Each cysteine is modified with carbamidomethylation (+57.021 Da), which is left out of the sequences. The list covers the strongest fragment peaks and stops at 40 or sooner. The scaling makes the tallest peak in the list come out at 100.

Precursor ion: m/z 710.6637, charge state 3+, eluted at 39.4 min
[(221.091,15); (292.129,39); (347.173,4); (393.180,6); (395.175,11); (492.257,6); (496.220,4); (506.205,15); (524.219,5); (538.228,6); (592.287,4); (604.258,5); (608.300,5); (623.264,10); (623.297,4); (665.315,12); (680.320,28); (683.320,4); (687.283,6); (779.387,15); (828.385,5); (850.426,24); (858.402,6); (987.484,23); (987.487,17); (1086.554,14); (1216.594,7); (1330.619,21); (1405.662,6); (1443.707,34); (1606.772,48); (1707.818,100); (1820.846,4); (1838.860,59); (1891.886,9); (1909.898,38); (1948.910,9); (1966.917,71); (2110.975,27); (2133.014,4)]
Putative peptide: YGAMTYLDEVHAVGMYGPR, almost certain
Modified residues: none; Molecular formula: C95H140N24O28S2; Precursor mass error: -0.8 ppm; Share of listed intensity explained: 81%; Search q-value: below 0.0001; Measured neutral mass: 2128.969 Da; Order taken from the database: Y16-R19
Peak labels:
m/z 221.091: b2
m/z 292.129: b3
m/z 492.257: y4
m/z 496.220: a5
m/z 506.205: b5-H2O
m/z 524.219: b5
m/z 608.300: y11++
m/z 623.297: y5
m/z 680.320: y6
m/z 687.283: b6
m/z 779.387: y7
m/z 850.426: y8
m/z 987.484: y9
m/z 1086.554: y10
m/z 1330.619: y12
m/z 1443.707: y13
m/z 1606.772: y14
m/z 1707.818: y15
m/z 1820.846: y16-H2O
m/z 1838.860: y16
m/z 1891.886: y17-H2O
m/z 1909.898: y17
m/z 1948.910: y18-H2O
m/z 1966.917: y18

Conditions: Organism of origin: Caulobacter vibrioides NA1000. Conditions of this sample: strain: NA1000; material: whole cells. Cleaved with trypsin. Mass spectrometer: timsTOF Pro.